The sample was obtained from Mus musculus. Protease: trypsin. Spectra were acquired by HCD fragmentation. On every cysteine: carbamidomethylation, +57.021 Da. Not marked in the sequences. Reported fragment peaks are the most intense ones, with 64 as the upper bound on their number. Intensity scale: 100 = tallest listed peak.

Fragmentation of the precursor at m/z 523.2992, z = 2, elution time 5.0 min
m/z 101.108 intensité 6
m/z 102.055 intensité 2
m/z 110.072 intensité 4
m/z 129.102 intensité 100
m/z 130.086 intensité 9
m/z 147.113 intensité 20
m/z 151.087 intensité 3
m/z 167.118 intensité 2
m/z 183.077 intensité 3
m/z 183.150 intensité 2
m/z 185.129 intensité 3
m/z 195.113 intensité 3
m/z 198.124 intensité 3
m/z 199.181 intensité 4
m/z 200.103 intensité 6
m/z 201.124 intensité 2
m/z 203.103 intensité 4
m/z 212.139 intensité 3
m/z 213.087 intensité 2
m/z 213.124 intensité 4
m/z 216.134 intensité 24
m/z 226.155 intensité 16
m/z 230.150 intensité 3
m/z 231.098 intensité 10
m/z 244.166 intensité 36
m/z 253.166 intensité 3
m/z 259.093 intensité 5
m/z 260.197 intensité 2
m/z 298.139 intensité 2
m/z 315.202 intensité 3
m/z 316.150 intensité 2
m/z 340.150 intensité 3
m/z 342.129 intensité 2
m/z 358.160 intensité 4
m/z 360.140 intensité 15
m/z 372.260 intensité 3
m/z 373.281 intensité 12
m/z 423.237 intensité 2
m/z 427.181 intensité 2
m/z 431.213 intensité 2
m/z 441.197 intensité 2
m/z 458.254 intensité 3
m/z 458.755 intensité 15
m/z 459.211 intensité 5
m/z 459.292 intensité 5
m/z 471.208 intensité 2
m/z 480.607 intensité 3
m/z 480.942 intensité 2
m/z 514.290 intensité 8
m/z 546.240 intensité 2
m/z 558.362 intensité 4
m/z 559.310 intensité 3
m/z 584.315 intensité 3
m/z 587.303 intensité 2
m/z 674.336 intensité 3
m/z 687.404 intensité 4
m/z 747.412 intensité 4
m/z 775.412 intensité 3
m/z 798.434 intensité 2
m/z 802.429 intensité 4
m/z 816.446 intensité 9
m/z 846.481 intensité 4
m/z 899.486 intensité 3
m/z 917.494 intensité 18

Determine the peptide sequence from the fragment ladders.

The precursor at m/z 523.2992, charge 2+, has a neutral mass of 1044.584 Da.

We read the y series from the C-terminus, starting from water plus a proton (19.018):
y1 147.113: +128.095 = K
y2 244.166: +97.053 = P
y3 372.260: +128.094 = K
y4 459.292: +87.032 = S
y5 558.362: +99.070 = V
y6 687.404: +129.042 = E
y7 816.446: +129.042 = E
y8 917.494: +101.048 = T
Remainder from the last y ion to MH+: 128.10 = K

The b ions, taken from the N-terminus, build up from a proton (1.007):
b2 230.150: +229.143 = possibly K + T (order not shown)
b? 587.303: +357.153 = an unassigned stretch
b? 674.336: +87.033 = S
b? 802.429: +128.093 = K
b? 899.486: +97.057 = P
From the last b ion to the whole peptide (MH+, less water): 128.09 = K

The matching peptide is KTEEVSKPK; 1044.582 Da is its calculated mass.

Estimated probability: 99%
Labelled peaks:
147.113: y1 +K
244.166: y2 +P
372.260: y3 +K
459.292: y4 +S
558.362: y5 +V
687.404: y6 +E
816.446: y7 +E
917.494: y8 +T
230.150: b2 +KT
587.303: b5 +EEV
674.336: b6 +S
802.429: b7 +K
899.486: b8 +P
129.102: y1-18
130.086: y1-17
226.155: y2-18
798.434: y7-18
212.139: b2-18
213.124: b2-17
471.208: b4-17
101.108: a1
559.310: a5
514.290: p-18(2+)
298.139: EVS-18 internal
315.202: VSK internal
316.150: EVS internal
340.150: EEV-18 internal
342.129: TEE-18 internal
358.160: EEV internal
360.140: TEE internal
459.211: TEEV internal
102.055: immonium E